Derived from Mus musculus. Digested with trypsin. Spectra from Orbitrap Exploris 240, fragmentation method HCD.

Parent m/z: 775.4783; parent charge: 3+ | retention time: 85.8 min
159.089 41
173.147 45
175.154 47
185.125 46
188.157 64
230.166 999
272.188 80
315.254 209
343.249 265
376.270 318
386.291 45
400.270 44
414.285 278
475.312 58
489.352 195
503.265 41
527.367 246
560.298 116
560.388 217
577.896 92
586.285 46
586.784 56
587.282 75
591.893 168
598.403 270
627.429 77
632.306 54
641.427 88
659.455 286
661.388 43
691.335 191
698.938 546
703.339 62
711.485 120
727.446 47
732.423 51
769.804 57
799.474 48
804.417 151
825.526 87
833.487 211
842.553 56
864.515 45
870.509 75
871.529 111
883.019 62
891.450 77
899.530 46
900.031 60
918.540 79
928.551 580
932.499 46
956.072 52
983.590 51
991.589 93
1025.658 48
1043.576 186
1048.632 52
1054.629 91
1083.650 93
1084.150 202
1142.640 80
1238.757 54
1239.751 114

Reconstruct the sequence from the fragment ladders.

The precursor appears at m/z 775.4783 with charge 3+; its neutral mass is 2323.413 Da.

y series, read from the C-terminus, starting from water plus a proton (19.018):
y1 376.270: +357.252 = K(+229.16)
y2 489.352: +113.082 = L/I
y3 560.388: +71.036 = A
y4 659.455: +99.067 = V
y6 871.529: +212.074 = possibly D + P
y7 928.551: +57.022 = G
y8 1043.576: +115.025 = D
y9 1142.640: +99.064 = V
Step from the final y ion to the whole peptide (MH+): 1181.78 = residues left unassigned

b fragments, read from the N-terminus, starting with one proton (1.007):
b1 343.249: +342.242 = L/I with the terminal +229.16
b2 414.285: +71.036 = A
b3 527.367: +113.082 = L/I
b4 598.403: +71.036 = A
b5 711.485: +113.082 = L/I
b6 825.526: +114.041 = N

Given the precursor mass, the b ion at 825.526 and the y ion at 1142.640 break bonds that are 357.26 apart: K(+229.16)

These steps get as far as (tmt)-LALALNK(tmt)VDG(212.074 Da)VALK(tmt), leaving the gaps open. Mass does not tell L from I, so L stands for either.

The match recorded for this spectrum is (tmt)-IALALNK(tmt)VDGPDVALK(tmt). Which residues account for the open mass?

- PD: calculated 212.080, observed 212.074
Its calculated mass is 2323.445 Da, and the precursor gives 2323.413.

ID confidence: 0.99
Assigned peaks:
376.270  y1
489.352  y2
560.388  y3
659.455  y4
871.529  y6
928.551  y7
1043.576  y8
1142.640  y9
899.530  y13^2
956.072  y14^2
991.589  y15^2
343.249  b1
414.285  b2
527.367  b3
598.403  b4
711.485  b5
825.526  b6
591.893  b7^2
641.427  b8^2
698.938  b9^2
727.446  b10^2
833.487  b12^2
883.019  b13^2
918.540  b14^2
272.188  y3-NH3^2
315.254  a1
386.291  a2
769.804  p-NH3^3
185.125  internal-AL
230.166  cleaved tag
900.031  y13^2+i